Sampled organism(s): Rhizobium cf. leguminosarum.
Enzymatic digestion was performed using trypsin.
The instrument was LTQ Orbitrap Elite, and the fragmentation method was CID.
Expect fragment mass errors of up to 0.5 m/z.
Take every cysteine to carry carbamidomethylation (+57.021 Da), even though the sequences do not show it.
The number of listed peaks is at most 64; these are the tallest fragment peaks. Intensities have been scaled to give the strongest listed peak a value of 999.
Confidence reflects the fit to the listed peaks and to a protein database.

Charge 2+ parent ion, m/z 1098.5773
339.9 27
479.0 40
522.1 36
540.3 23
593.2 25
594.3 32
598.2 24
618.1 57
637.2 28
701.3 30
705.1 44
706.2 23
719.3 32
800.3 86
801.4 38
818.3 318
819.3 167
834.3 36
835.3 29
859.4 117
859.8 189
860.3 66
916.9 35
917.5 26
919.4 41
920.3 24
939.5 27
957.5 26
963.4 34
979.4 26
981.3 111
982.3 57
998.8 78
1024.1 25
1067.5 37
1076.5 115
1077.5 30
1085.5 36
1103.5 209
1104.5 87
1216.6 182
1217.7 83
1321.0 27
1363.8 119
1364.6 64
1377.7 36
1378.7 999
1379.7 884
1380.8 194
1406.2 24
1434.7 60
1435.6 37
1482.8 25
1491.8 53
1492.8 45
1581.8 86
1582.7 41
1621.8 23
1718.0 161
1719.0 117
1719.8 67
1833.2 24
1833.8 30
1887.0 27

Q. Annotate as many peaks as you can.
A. 593.2 -> y5; 1378.7 -> y12; 1491.8 -> y13; 1718.0 -> y15; 859.8 -> y15(2+); 916.9 -> y16(2+); 479.0 -> b4; 818.3 -> b7; 1887.0 -> b17; 800.3 -> b7-H2O; 801.4 -> b7-H2O iso1; 819.3 -> b7 iso1; 1379.7 -> y12 iso1; 1492.8 -> y13 iso1; 1719.0 -> y15 iso1

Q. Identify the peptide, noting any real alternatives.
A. TVYDPEIPADIFELGLIYK, high

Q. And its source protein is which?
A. SUF system Fe-S cluster assembly protein (A4A59_30460, A0A154IBC5, Rhizobium leguminosarum), residues 39 to 57; the same sequence is also encoded elsewhere (other genes: 4).

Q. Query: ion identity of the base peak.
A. At m/z 1378.7 the ion is y12, which denotes the last 12 residues (PADIFELGLIYK), charge 1+.